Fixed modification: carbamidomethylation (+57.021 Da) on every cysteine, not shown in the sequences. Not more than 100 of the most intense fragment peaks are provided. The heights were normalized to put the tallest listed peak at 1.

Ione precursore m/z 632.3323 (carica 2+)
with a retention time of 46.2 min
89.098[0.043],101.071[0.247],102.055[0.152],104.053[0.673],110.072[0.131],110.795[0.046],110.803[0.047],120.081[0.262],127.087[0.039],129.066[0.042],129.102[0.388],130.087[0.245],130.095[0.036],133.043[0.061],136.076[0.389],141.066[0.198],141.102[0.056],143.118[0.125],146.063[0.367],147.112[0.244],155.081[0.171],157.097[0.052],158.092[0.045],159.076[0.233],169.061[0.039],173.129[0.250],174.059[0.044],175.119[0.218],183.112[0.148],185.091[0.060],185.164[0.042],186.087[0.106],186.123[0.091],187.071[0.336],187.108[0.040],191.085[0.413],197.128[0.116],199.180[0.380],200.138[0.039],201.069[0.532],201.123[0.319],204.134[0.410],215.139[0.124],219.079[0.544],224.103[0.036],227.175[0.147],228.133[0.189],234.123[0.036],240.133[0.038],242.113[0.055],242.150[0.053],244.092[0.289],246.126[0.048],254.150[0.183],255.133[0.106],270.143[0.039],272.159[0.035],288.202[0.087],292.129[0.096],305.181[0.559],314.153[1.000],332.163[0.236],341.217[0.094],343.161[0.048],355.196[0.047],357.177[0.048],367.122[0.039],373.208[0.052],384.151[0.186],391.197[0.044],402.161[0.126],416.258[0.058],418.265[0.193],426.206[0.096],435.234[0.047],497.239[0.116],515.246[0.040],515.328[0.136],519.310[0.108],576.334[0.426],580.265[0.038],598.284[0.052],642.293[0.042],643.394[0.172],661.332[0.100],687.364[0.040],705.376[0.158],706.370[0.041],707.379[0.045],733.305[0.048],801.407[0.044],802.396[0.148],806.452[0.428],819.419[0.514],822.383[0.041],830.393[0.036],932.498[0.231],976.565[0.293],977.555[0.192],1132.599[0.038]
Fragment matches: 147.11 [y1] | 204.13 [y2] | 305.18 [y3] | 418.27 [y4] | 519.31 [y5] | 576.33 [y6] | 705.38 [y7] | 819.42 [y8] | 932.50 [y9] | 219.08 [b2] | 332.16 [b3] | 129.10 [y1-H2O] | 130.09 [y1-NH3] | 186.12 [y2-H2O] | 187.11 [y2-NH3] | 687.36 [y7-H2O] | 801.41 [y8-H2O] | 802.40 [y8-NH3] | 201.07 [b2-H2O] | 314.15 [b3-H2O] | 191.09 [a2] | 141.07 [internal-GT-H2O] | 159.08 [internal-GT] | 169.06 [internal-EG-H2O] | 173.13 [internal-SL-CO] | 183.11 [internal-SL-H2O] | 187.07 [internal-EG] | 197.13 [internal-TL-H2O] | 199.18 [internal-LI-CO] | 200.14 [internal-IN-CO] | 201.12 [internal-SL] | 215.14 [internal-TL] | 227.18 [internal-LI] | 228.13 [internal-IN] | 244.09 [internal-NE] | 254.15 [internal-GTL-H2O] | 272.16 [internal-GTL] | 341.22 [internal-LIN] | 357.18 [internal-INE] | 373.21 [internal-GTLT] | 402.16 [internal-NEGT] | 102.06 [imm. E] | 104.05 [imm. M]
Candidate sequences:
  MSLINEGTLTGK (99%)
Modified residues: none; Precursor mass error: -3.2 ppm; Backbone bonds with an ion: 10 of 11; Observed mass: 1262.650 Da; Residues whose order the peaks leave open: M1-S2

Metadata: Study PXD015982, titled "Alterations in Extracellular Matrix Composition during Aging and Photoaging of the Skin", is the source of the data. The sample is from Homo sapiens. The sample: material: skin, inner arm (sun-protected). Protein cleavage by trypsin. Spectrometer: LTQ Orbitrap Velos.